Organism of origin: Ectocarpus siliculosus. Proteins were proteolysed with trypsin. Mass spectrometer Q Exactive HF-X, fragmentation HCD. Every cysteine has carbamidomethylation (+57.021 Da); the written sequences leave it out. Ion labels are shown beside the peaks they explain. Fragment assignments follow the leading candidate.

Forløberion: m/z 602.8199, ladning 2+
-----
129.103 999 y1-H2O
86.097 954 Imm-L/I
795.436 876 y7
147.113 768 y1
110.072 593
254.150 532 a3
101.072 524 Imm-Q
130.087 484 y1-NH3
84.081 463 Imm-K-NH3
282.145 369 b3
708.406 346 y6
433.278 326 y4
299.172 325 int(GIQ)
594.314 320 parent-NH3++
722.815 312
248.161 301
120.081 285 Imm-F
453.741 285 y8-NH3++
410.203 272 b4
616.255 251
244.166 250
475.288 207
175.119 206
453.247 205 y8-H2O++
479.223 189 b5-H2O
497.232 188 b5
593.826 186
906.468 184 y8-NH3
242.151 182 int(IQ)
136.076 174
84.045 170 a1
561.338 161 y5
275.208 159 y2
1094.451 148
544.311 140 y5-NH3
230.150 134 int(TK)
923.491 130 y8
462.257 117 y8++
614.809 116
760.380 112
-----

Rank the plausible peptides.
[Gln->pyro-Glu]-QGIQSFQGTKK
Assignment confidence: near certain, 99%

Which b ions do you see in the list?
b3, b4 and b5.

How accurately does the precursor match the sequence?
The expected m/z is 602.8197, making the error +0.4 ppm.